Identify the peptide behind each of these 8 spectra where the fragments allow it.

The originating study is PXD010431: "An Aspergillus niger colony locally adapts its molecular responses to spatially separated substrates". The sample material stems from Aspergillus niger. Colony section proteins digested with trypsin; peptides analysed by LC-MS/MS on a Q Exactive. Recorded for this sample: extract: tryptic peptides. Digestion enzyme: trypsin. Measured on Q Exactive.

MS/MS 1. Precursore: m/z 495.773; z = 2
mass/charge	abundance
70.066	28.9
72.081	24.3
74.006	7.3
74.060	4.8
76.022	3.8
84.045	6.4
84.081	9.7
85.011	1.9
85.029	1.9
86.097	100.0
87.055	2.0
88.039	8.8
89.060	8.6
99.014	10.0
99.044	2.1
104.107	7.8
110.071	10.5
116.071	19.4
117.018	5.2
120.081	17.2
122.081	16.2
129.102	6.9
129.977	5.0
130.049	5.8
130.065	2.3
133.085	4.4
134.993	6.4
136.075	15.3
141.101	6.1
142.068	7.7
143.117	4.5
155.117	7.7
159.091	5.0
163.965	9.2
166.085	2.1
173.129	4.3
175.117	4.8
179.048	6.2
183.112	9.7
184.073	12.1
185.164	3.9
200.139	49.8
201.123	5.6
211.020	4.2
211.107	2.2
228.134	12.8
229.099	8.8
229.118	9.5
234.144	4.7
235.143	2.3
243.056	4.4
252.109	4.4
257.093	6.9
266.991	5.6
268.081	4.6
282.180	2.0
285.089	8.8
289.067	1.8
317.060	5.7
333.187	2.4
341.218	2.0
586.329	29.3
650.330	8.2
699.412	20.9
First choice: no peptide assigned
Neutral mass: 989.531 Da

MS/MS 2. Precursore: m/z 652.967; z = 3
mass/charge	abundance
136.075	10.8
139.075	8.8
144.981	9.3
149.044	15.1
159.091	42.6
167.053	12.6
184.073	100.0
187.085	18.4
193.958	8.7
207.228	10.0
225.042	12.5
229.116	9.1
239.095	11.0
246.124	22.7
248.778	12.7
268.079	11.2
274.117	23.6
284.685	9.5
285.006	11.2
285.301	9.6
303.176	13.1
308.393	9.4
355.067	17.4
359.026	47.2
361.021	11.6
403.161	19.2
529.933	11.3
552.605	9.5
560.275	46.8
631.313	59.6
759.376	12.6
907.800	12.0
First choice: SWEVWYGSTTQAGAEQR via the M+1 peak [0.90]
Neutral mass: 1955.879 Da (M+1 peak)
Labelled peaks:
- 136.08: immonium Y
- 159.09: immonium W
- 246.12: a2+
- 274.12: b2+
- 303.18: y2+
- 403.16: b3+
- 560.28: y5+
- 631.31: y6+
- 759.38: y7+

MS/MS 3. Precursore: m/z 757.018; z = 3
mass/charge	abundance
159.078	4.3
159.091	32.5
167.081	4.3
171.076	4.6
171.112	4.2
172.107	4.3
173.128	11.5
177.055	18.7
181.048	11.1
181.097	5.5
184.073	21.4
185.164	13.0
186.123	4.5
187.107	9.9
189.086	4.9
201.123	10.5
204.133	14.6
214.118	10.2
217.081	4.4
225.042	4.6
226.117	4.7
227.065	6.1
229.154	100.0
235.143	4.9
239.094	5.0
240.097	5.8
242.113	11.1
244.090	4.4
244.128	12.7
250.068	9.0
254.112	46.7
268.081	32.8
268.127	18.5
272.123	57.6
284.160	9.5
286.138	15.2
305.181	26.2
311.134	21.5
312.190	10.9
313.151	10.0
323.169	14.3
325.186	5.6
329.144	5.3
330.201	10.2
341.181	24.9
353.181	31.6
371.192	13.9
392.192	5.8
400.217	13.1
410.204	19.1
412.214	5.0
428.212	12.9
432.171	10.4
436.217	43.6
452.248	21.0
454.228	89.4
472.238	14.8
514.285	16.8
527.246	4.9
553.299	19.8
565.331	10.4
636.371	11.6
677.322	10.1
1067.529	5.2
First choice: TSQDPTNVN[+0.9840]GWSSEQALFTGK via the M+1 peak [0.75]; alternatively TSQDPTN[+0.9840]VNGWSSEQALFTGK via the M+1 peak [0.15]; alternatively none of these [0.10]
Neutral mass: 2268.032 Da (M+1 peak)
Labelled peaks, assuming the first:
- 159.09: immonium W
- 171.08: b2-H2O+
- 186.12: y2-H2O+
- 187.11: y2-NH3+
- 189.09: b2+
- 204.13: y2+
- 305.18: y3+
- 432.17: b4+
- 452.25: y4+
- 565.33: y5+
- 636.37: y6+
- 1067.53: y10+

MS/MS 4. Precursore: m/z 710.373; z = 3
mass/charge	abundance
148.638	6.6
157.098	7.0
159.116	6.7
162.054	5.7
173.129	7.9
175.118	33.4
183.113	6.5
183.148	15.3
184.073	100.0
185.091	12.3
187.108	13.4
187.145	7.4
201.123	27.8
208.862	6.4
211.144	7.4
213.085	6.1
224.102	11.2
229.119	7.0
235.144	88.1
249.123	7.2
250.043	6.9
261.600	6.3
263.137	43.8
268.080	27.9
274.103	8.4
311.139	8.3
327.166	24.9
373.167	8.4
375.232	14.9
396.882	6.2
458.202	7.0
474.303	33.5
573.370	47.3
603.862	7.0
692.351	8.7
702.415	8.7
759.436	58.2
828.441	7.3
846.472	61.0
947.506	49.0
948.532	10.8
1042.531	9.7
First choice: YVSGSLVSGPSFTSGEVVSLR via the M+1 peak [0.90]
Neutral mass: 2128.097 Da (M+1 peak)
Labelled peaks:
- 157.10: int PS-CO
- 173.13: int SL-CO
- 175.12: y1+
- 183.11: int SL-H2O
- 185.09: int PS
- 187.11: int VS
- 201.12: int SL
- 229.12: int EV
- 235.14: a2+
- 249.12: int FT
- 263.14: b2+
- 274.10: int SGE
- 375.23: y3+
- 474.30: y4+
- 573.37: y5+
- 702.42: y6+
- 759.44: y7+
- 828.44: y8-H2O+
- 846.47: y8+
- 947.51: y9+

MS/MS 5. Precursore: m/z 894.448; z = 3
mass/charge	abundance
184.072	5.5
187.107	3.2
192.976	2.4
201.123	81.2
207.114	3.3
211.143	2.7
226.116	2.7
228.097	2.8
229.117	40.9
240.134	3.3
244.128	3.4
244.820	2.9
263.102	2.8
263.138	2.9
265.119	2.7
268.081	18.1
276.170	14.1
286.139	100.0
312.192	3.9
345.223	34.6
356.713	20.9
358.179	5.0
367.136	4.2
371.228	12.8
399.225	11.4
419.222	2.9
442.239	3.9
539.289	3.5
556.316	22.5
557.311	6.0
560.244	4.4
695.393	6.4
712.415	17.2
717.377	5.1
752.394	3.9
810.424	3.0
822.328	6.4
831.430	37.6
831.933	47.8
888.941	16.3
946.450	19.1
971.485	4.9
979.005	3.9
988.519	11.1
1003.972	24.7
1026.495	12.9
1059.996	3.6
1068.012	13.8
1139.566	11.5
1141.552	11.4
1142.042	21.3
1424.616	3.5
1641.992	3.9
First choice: DIGLFKDDDGTAYLLSEDRPNGLR via the M+1 peak [0.99]
Neutral mass: 2680.322 Da (M+1 peak)
Labelled peaks:
- 201.12: a2+
- 229.12: b2+
- 244.13: int KD
- 276.17: int FK
- 286.14: b3+
- 345.22: y3+
- 356.71: y6++
- 371.23: a4+
- 399.23: b4+
- 442.24: y4-NH3+
- 539.29: y5-NH3+
- 556.32: y5+
- 695.39: y6-NH3+
- 712.42: y6+
- 752.39: y13++
- 810.42: y7-NH3+
- 831.43: y15++
- 831.93: y15++ M+1
- 888.94: y16++
- 946.45: y17++
- 1003.97: y18++
- 1026.50: y9-NH3+
- 1068.01: y19++
- 1139.57: y10-NH3+
- 1141.55: y20++

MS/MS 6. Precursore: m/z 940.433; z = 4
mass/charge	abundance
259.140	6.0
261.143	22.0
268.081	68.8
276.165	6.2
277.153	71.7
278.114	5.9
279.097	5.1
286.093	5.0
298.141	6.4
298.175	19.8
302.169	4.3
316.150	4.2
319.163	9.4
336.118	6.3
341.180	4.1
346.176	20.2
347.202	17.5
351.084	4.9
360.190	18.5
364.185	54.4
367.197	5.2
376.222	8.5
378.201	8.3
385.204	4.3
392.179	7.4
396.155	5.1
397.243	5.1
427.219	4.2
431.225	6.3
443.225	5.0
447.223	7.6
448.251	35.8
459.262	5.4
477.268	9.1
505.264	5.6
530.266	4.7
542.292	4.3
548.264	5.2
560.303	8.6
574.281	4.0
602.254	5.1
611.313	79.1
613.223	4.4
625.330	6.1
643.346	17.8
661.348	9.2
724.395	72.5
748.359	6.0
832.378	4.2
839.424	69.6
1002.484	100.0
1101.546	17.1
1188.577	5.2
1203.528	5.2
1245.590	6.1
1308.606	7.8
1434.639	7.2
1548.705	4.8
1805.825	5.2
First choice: YIVESYGDYNPGSGGTYKGTVTSDGSVYDIYTATR via the M+2 peak [0.65]; alternatively YIVESYGDYN[+0.9840]PGSGGTYKGTVTSDGSVYDIYTATR via the M+1 peak [0.25]
Deamidation and a 13C precursor both add about 1 Da.
Neutral mass: 3757.703 Da (M+2 peak)
Labelled peaks, assuming the first:
- 259.14: b2-H2O+
- 276.17: y2+
- 277.15: b2+
- 278.11: int YN
- 279.10: int DY
- 302.17: int TVT
- 316.15: int VES
- 336.12: int YGD
- 347.20: y3+
- 360.19: int IYT-H2O
- 376.22: b3+
- 378.20: int IYT
- 392.18: int YDI
- 431.23: y4-NH3+
- 448.25: y4+
- 477.27: a4+
- 505.26: b4+
- 574.28: b5-H2O+
- 611.31: y5+
- 724.40: y6+
- 839.42: y7+
- 1002.48: y8+
- 1101.55: y9+
- 1188.58: y10+
- 1245.59: y11+
- 1548.71: y14+

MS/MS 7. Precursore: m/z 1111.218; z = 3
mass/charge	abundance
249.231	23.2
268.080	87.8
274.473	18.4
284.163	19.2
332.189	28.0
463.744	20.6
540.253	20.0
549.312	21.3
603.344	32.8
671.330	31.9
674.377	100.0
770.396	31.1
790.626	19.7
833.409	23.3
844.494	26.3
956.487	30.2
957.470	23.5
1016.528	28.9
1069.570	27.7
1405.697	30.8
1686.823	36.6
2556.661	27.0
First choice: AVAGDKEVWITETGWPVSGDSQGDAVASIANAK via the M+2 peak [0.90]
Neutral mass: 3330.632 Da (M+2 peak)
Labelled peaks:
- 332.19: y3+
- 603.34: y6+
- 671.33: b7+
- 674.38: y7+
- 770.40: b8+
- 844.49: y9+
- 956.49: b9+
- 1016.53: y11+
- 1069.57: b10+
- 1686.82: y18+

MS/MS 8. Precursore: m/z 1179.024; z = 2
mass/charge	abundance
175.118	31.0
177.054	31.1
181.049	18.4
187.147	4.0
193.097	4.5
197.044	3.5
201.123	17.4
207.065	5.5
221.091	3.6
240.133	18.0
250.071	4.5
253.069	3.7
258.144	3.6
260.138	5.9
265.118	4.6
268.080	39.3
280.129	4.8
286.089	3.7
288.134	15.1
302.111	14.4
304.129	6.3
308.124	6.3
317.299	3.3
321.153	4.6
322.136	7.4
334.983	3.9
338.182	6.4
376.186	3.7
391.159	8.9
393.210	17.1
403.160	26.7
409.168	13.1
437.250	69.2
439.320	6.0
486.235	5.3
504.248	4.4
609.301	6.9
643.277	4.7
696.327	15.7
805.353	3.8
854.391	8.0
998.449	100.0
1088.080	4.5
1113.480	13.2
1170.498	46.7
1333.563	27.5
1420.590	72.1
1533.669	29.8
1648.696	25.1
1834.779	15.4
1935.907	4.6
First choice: LSGYTWDISYGDGSSASGDVYR via the M+1 peak [0.99]
Neutral mass: 2356.033 Da (M+1 peak)
Labelled peaks:
- 175.12: y1+
- 193.10: int GY-CO
- 201.12: b2+
- 221.09: int GY
- 240.13: b3-H2O+
- 258.14: b3+
- 260.14: int TW-CO
- 265.12: int YT
- 288.13: int TW
- 302.11: int WD
- 304.13: int GYT-H2O
- 308.12: int SGY
- 321.15: y2-NH3+
- 322.14: int GYT
- 338.18: y2+
- 403.16: int TWD
- 409.17: int SGYT
- 437.25: y3+
- 504.25: b5-H2O+
- 609.30: y5+
- 696.33: y6+
- 805.35: b7-H2O+
- 854.39: y8+
- 998.45: y10+
- 1113.48: y11+
- 1170.50: y12+
- 1333.56: y13+
- 1420.59: y14+
- 1533.67: y15+
- 1648.70: y16+
- 1834.78: y17+